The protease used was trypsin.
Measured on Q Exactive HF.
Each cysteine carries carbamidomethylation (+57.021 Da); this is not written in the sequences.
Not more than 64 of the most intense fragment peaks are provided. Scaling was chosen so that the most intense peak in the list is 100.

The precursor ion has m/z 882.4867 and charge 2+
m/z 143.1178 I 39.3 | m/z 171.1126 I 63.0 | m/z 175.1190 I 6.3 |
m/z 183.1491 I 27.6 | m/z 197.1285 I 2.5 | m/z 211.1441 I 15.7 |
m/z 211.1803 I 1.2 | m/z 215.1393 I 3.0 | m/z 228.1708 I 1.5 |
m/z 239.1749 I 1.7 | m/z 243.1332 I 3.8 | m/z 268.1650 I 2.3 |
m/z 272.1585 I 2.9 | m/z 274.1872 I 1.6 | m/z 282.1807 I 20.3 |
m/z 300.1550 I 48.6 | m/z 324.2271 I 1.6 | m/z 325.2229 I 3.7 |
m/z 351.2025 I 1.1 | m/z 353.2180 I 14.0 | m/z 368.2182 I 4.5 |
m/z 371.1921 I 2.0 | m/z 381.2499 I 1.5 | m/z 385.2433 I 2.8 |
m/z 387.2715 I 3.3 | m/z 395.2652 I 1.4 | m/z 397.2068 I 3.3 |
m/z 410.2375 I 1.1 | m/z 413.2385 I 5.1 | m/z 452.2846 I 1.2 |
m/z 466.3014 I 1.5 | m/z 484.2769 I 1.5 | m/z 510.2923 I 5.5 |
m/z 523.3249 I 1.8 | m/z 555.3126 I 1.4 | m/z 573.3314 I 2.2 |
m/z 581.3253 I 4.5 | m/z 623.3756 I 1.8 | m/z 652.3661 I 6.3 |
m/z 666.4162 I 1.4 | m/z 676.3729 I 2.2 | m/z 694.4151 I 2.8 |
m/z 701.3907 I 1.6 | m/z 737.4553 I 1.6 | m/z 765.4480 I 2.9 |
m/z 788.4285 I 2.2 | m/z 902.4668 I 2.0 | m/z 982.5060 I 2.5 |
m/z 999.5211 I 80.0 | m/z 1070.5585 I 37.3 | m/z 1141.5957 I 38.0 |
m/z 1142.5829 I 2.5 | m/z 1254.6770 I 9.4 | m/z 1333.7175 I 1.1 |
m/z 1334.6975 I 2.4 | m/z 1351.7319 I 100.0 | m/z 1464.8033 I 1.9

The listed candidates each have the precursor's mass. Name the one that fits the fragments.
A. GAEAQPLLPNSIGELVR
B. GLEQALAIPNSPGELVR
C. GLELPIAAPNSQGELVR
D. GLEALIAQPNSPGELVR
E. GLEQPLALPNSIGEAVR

GLELPIAAPNSQGELVR, option C.

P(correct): 99%
Fragment matches: a2 (143.1178); b2 (171.1126); y1 (175.1190); int LP-CO (183.1491); int LP (211.1441); int LE-CO (215.1393); int LE (243.1332); a3 (272.1585); y2 (274.1872); int PIA (282.1807); b3 (300.1550); int LPI (324.2271); int PIAA (353.2180); a4 (385.2433); y3 (387.2715); int LPIA (395.2652); b4 (413.2385); b5 (510.2923); y5 (573.3314); b6 (623.3756); a7 (666.4162); y13²⁺ (676.3729); b7 (694.4151); y6 (701.3907); a8 (737.4553); b8 (765.4480); y7 (788.4285); y8 (902.4668); y9 (999.5211); y10 (1070.5585); y11 (1141.5957); y12 (1254.6770); y13-H2O (1333.7175); y13-NH3 (1334.6975); y13 (1351.7319); y14 (1464.8033)